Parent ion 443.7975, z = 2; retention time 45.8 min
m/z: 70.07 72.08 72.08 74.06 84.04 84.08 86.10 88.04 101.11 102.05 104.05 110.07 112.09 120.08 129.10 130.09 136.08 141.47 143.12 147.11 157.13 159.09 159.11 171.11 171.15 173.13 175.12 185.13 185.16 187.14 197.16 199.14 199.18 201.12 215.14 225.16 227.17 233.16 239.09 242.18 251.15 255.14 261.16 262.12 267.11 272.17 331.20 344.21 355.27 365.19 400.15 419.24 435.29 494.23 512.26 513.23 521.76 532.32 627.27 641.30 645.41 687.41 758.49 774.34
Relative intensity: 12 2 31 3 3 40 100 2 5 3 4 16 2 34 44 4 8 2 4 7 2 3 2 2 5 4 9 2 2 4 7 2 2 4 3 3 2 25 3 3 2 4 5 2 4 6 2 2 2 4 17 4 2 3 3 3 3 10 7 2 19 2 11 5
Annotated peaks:
175.12  y1 +R
272.17  y2 +P
419.24  y3 +F
532.32  y4 +L
645.41  y5 +I
758.49  y6 +L
242.18  b2 +KL
355.27  b3 +I
255.14  y2-NH3
225.16  b2-NH3
101.11  a1
435.29  prec-NH3++
199.18  int(LI-CO)
227.17  int(LI)
233.16  int(LF-CO)
261.16  int(LF)
70.07  Imm-P
84.08  Imm-K-NH3
86.10  Imm-L/I
112.09  Imm-R-NH3
120.08  Imm-F
Best candidate: KLILFPR
P(correct): 99%
Mods: none; Precursor mass error: +0.5 ppm; Cleavages seen: 6 of 6; Source protein: Large ribosomal subunit protein eL13 (RPL13, P26373); Position in protein: 123-129; Termini: one end was not made by the enzyme; Order not fixed by the main ion series: none

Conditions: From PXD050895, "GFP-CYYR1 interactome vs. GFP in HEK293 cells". Species sampled: Homo sapiens. Sample details: strain: HEK293; material: cell lysate; extract: GFP-Trap affinity pull-down. The protein sample was treated with trypsin for digestion. Data were collected with HCD fragmentation on Q Exactive HF-X.